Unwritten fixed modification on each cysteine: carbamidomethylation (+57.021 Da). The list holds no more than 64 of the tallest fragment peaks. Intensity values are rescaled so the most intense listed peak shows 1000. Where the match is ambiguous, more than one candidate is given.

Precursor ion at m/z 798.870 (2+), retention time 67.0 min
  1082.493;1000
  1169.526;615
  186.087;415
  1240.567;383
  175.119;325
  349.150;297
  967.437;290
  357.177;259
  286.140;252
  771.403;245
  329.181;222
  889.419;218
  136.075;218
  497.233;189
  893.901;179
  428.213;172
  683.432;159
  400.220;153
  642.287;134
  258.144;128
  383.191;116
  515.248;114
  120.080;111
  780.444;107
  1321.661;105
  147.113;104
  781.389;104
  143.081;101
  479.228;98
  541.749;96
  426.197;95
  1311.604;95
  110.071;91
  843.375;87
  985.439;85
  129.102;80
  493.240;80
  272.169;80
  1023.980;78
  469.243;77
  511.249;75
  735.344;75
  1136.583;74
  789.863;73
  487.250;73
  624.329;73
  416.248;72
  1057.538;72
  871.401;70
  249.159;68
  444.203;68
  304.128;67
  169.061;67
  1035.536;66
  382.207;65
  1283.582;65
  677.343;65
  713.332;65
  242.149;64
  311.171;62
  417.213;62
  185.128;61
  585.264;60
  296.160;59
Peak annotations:
y1-H2O 129.102
immonium Y 136.075
int. AA 143.081
y1 147.113
int. LA 185.128
int. NA 186.087
int. GLA 242.149
a3 258.144
b3 286.140
a4 329.181
b4 357.177
a5 400.220
b5 428.213
y4 479.228
a6 487.250
b6-H2O 497.233
b6 515.248
y10 2+ 541.749
y11 2+ 585.264
y5 642.287
y6 713.332
parent-H2O 2+ 789.863
y8 871.401
y9-H2O 967.437
y9 985.439
y10 1082.493
y11 1169.526
y12 1240.567
y13 1311.604
Likeliest peptide: N[Deamidated]GLAASPNASAYCTAK
Certainty: firm
PTMs: deamidation on N1 | Theoretical neutral mass: 1595.7250 Da | Bonds covered: 10 of 15 | Order not shown by the fragments: N1-L3, A9-S10, C13-A15

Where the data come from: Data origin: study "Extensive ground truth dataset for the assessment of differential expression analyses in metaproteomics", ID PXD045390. The peptides result from digestion with trypsin. Instrument: Orbitrap Exploris 480 (fragmentation by HCD).